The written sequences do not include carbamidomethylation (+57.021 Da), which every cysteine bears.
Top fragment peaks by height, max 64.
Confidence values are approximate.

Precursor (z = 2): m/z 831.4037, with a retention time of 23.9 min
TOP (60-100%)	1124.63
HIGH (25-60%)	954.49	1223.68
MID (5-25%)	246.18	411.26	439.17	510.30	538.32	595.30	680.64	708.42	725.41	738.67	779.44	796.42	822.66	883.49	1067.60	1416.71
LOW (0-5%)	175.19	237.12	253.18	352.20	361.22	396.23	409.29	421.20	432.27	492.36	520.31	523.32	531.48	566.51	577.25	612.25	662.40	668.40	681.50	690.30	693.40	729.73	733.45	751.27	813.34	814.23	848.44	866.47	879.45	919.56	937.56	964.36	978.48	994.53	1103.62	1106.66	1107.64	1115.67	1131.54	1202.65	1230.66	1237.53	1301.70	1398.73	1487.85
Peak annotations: 175.19 (y1), 246.18 (y2), 361.22 (y3), 432.27 (y4), 531.48 (y5), 668.40 (y6), 725.41 (y7), 796.42 (y8), 883.49 (y9), 954.49 (y10), 708.42 (b7), 994.53 (b11), 1131.54 (b12), 1230.66 (b13), 1416.71 (b15), 848.44 (b9-18), 919.56 (b10-18), 1398.73 (b15-18), 822.66 (prec-18^2)
ID: IDDHVGAASAGHVADAR
Match confidence: probable
Other contenders: IDDHGVAASAGHVADAR - outside chance
Calculated mass: 1660.7917 Da
Precursor mass error: +0.7 ppm
Intensity explained: 33%
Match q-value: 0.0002
Measured neutral mass: 1660.793 Da

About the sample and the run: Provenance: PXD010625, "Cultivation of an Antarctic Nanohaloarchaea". Recorded for this sample: run type: fraction series; organism: Candidatus Nanohaloarchaeum antarcticus with Halorubrum lacusprofundi (enrichment co-culture); material: cells (whole cell protein extract); extract: SDS-PAGE gel slice, in-gel trypsin digest; fraction: gel slice below 52 kDa. The sample was digested using trypsin. What were the spectra measured on? Orbitrap Fusion Lumos. MS2 resolution: low (0.5 m/z tolerance).